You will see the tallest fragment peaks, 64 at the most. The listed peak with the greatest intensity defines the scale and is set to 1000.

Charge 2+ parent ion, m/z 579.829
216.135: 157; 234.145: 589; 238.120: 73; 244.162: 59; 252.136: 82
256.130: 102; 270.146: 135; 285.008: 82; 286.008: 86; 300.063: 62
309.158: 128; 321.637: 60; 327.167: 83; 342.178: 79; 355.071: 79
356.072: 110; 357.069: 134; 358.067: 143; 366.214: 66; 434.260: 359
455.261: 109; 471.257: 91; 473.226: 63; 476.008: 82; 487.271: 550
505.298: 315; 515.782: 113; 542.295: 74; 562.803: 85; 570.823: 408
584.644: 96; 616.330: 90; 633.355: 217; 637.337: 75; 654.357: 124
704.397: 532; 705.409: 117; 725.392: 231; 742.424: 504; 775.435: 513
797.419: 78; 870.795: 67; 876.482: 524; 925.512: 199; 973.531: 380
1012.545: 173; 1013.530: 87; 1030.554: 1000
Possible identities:
- KGPTAAQAK[Lactyl]SK: likely
Fragment matches:
1030.554: y_10
234.145: y_2
487.271: y_9++
704.397: y_6
876.482: y_8
775.435: y_7
570.823: prec-H2O++
973.531: y_9
434.260: y_3
505.298: y_4
725.392: b_8
633.355: y_5
925.512: b_9
1012.545: b_10
216.135: y_2-H2O
270.146: internal-PTA
654.357: b_7
515.782: y_10++
455.261: b_5
256.130: internal-GPT
471.257: internal-AQAK[Lactyl]
616.330: y_5-NH3
1013.530: y_10-NH3
327.167: internal-GPTA
252.136: internal-PTA-H2O
342.178: internal-AAQA
637.337: b_7-NH3
238.120: internal-GPT-H2O
366.214: b_4-H2O

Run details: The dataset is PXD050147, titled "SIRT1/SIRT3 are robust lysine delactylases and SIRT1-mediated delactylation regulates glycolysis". Sample source (organism): Homo sapiens. The sample: strain: HepG2; material: cells; health: hepatoblastoma; genotype: SIRT1 knockout; extract: lysine lactylation peptide enrichment (pan anti-Kla). For digestion, trypsin was used. The mass spectrometer used was Q Exactive HF, with HCD as the fragmentation method.